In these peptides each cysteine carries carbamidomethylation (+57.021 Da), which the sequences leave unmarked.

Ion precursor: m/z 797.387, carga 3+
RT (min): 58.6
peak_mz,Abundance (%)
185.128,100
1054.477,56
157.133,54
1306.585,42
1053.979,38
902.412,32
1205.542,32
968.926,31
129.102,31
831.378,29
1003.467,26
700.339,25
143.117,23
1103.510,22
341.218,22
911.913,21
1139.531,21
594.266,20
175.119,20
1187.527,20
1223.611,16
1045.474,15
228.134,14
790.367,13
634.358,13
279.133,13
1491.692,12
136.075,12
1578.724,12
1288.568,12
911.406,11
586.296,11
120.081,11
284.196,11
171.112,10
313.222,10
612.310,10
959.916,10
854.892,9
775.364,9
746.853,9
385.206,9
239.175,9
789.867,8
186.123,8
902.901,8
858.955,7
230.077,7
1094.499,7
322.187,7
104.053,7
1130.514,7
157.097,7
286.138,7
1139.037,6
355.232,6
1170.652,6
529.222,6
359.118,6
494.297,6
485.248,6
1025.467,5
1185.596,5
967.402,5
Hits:
1) IAVGIDNESGKTW(+15.99)TAMNTYFR, secure
Mods: oxidation on W13
Intensity explained: 86%
Backbone bonds with an ion: 18 of 20
Measured neutral mass: 2389.139 Da
Fragment ions: imm. M (104.05), imm. F (120.08), internal VG-CO (129.10), imm. Y (136.08), internal AV-CO (143.12), internal VG (157.10), a2 (157.13), internal AV (171.11), y1 (175.12), b2 (185.13), internal GK (186.12), internal AVG (228.13), internal DN (230.08), b3 (284.20), internal GID (286.14), a4 (313.22), y2 (322.19), b4 (341.22), internal DNE (359.12), internal VGID (385.21), y3 (485.25), y4 (586.30), y9-H2O++ (594.27), y5 (700.34), y13++ (789.87), y13++ iso1 (790.37), y6 (831.38), y7 (902.41), y15-NH3++ (902.90), y15++ (911.41), y15++ iso1 (911.91), y16-H2O++ (959.92), y16++ (968.93), y8 (1003.47), y17++ (1025.47), y18-NH3++ (1045.47), y18++ (1053.98), y18++ iso1 (1054.48), y19-H2O++ (1094.50), y19++ (1103.51), y20-NH3++ (1130.51), y20++ (1139.04), b12 (1185.60), y9-H2O (1187.53), y9 (1205.54), y10-H2O (1288.57), y10 (1306.59), y12 (1491.69), y13 (1578.72)

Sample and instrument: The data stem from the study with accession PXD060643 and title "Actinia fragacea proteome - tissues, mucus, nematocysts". The sample is from Actinia fragacea. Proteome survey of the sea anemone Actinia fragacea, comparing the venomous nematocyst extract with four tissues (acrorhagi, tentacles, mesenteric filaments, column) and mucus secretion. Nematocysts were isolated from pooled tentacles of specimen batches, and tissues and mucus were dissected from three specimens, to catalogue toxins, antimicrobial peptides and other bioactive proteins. Sample details: material: nematocysts; extract: SDT buffer protein extract, trypsin digest. Digestion: trypsin. Acquisition instrument: Q Exactive HF.